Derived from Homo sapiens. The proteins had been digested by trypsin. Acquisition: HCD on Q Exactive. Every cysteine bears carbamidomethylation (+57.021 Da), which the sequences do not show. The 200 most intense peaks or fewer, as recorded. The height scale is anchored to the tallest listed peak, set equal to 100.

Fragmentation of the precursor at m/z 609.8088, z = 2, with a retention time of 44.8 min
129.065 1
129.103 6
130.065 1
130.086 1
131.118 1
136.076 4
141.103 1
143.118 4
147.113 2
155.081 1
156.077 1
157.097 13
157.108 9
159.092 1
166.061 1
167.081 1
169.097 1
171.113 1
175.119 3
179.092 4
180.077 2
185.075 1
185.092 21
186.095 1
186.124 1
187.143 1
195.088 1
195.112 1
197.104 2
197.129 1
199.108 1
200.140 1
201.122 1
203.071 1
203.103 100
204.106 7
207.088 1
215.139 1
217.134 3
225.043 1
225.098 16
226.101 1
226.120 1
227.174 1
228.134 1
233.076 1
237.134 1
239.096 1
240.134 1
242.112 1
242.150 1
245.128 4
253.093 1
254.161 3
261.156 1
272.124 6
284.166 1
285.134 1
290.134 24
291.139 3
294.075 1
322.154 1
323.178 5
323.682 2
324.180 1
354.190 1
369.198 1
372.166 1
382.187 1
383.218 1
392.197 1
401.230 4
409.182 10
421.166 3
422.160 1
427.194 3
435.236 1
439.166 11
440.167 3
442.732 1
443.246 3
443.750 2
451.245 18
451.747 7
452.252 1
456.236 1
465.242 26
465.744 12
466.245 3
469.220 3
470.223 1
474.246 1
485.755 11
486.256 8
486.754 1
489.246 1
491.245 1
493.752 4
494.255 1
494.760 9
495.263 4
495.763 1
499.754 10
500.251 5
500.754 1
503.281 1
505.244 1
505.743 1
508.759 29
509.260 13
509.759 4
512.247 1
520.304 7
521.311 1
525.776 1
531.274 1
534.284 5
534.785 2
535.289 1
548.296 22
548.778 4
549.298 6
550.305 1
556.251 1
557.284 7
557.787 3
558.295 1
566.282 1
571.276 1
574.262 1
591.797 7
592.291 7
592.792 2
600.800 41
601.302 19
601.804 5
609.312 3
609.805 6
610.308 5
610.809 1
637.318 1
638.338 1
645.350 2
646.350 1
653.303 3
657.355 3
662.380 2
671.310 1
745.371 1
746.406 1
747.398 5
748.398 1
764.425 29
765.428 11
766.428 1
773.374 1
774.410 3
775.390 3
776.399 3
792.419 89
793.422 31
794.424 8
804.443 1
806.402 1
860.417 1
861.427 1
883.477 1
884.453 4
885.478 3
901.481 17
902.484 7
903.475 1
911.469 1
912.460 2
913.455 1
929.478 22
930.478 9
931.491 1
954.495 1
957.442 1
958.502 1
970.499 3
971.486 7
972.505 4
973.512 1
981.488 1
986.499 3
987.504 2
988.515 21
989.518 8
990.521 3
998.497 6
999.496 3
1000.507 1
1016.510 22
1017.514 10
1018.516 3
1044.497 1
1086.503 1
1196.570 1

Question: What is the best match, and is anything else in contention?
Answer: RPFFPFHSPS (confident)

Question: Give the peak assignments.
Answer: 203.103 = y_2 | 290.134 = y_3 | 427.194 = y_4 | 574.262 = y_5 | 671.310 = y_6 | 254.161 = b_2 | 401.230 = b_3 | 548.296 = b_4 | 645.350 = b_5 | 323.178 = b_5^2 | 792.419 = b_6 | 929.478 = b_7 | 465.242 = b_7^2 | 1016.510 = b_8 | 508.759 = b_8^2 | 557.284 = b_9^2 | 185.092 = y_2-H2O | 272.124 = y_3-H2O | 409.182 = y_4-H2O | 556.251 = y_5-H2O | 653.303 = y_6-H2O | 1044.497 = y_9-H2O | 237.134 = b_2-NH3 | 383.218 = b_3-H2O | 531.274 = b_4-NH3 | 774.410 = b_6-H2O | 775.390 = b_6-NH3 | 911.469 = b_7-H2O | 912.460 = b_7-NH3 | 456.236 = b_7-H2O^2 | 998.497 = b_8-H2O | 499.754 = b_8-H2O^2 | 520.304 = a_4 | 764.425 = a_6 | 901.481 = a_7 | 988.515 = a_8 | 600.800 = precursor-H2O^2 | 609.805 = precursor^2 | 197.104 = int HS-CO | 207.088 = int HS-H2O | 217.134 = int PF-CO | 225.098 = int HS | 245.128 = int PF | 285.134 = int FH | 372.166 = int FHS | 382.187 = int PFH | 392.197 = int PFF | 469.220 = int PFHS | 489.246 = int PFFP | 773.374 = int PFFPFH | 186.095 = y_2-H2O M+1 | 204.106 = y_2 M+1 | 226.101 = int HS M+1 | 291.139 = y_3 M+1 | 323.682 = b_5^2 M+1 | 324.180 = b_5^2 M+2 | 465.744 = b_7^2 M+1 | 466.245 = b_7^2 M+2 | 470.223 = int PFHS M+1 | 500.251 = b_8-H2O^2 M+1 | 500.754 = b_8-H2O^2 M+2 | 509.260 = b_8^2 M+1 | 509.759 = b_8^2 M+2 | 521.311 = a_4 M+1 | 549.298 = b_4 M+1 | 550.305 = b_4 M+2 | 557.787 = b_9^2 M+1 | 601.302 = precursor-H2O^2 M+1 | 601.804 = precursor-H2O^2 M+2 | 610.308 = precursor^2 M+1 | 610.809 = precursor^2 M+2 | 646.350 = b_5 M+1 | 765.428 = a_6 M+1 | 766.428 = a_6 M+2 | 776.399 = b_6-NH3 M+1 | 793.422 = b_6 M+1 | 794.424 = b_6 M+2 | 902.484 = a_7 M+1 | 913.455 = b_7-NH3 M+1 | 930.478 = b_7 M+1 | 989.518 = a_8 M+1 | 990.521 = a_8 M+2 | 999.496 = b_8-H2O M+1 | 1000.507 = b_8-H2O M+2 | 1017.514 = b_8 M+1 | 1018.516 = b_8 M+2

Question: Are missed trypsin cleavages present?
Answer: None were missed.

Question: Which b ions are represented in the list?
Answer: b2, b3, b4, b5, b6, b7, b8 and b9.

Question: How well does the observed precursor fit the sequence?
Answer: The calculated m/z is 609.8064, so the error is +4.0 ppm.